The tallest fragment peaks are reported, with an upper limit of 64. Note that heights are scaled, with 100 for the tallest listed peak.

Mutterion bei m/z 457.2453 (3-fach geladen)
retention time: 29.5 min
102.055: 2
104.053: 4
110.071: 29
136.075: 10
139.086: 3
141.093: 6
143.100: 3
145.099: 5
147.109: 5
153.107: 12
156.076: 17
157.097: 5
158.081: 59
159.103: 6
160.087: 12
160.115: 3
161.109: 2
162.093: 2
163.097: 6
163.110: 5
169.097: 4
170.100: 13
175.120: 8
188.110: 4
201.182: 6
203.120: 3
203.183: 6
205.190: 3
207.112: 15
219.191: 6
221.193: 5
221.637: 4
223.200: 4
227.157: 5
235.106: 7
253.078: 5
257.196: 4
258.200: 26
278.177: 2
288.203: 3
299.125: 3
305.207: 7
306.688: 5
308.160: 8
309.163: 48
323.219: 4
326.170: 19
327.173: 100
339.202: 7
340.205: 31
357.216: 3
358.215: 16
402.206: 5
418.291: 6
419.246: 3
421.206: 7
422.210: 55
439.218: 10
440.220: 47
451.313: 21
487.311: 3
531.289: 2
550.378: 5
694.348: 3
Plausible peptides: {"[iTRAQ8plex]-HSFYNELR": 0.55, "none of these": 0.45}
Precursor neutral mass: 1368.714 Da
Peak annotations: 102.055 imm(E), 110.071 imm(H), 136.075 imm(Y), 175.120 y(1), 221.637 b(1)^2, 288.203 y(2), 421.206 y(6)^2, 531.289 y(4), 694.348 y(5)

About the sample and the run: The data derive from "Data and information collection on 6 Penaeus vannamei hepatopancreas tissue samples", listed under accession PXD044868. Sample from Penaeus vannamei. Enzyme: trypsin. Mass spectrometer: Q Exactive HF.